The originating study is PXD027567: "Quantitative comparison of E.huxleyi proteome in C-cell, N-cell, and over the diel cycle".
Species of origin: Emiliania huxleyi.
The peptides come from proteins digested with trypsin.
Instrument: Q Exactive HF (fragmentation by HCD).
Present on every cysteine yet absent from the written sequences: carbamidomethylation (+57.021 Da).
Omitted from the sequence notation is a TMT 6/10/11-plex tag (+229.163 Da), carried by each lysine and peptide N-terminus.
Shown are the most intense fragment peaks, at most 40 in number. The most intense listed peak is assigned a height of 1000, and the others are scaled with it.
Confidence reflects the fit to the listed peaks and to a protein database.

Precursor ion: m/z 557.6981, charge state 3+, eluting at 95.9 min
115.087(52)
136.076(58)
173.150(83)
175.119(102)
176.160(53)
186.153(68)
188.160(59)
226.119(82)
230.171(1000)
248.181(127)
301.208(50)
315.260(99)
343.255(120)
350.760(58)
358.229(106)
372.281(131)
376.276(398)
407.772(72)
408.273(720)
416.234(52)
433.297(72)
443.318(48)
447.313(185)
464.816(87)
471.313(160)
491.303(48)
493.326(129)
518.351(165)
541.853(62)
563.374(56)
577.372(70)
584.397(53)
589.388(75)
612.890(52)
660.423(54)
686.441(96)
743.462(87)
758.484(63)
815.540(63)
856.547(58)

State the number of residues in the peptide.
It has 10 residues.

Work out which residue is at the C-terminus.
Lysine (K)

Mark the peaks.
- int. GPA, 226.119
- tag ion, 230.171
- a1, 315.260
- b1, 343.255
- b2^2, 350.760
- y1, 376.276
- b3^2, 408.273
- y2, 447.313
- b4^2, 464.816
- b5^2, 493.326
- y3, 518.351
- b6^2, 541.853
- b7^2, 577.372
- y4, 589.388
- b8^2, 612.890
- y5, 686.441
- y6, 743.462
- b3, 815.540
- y7, 856.547

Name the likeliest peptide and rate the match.
  IKDLGPAAAK [near certain, 99%]

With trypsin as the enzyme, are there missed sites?
The count is 1, after K2.

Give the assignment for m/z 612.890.
The ion b8^2 gives the peak at m/z 612.890; it corresponds to the first 8 residues (IKDLGPAA), charge 2+.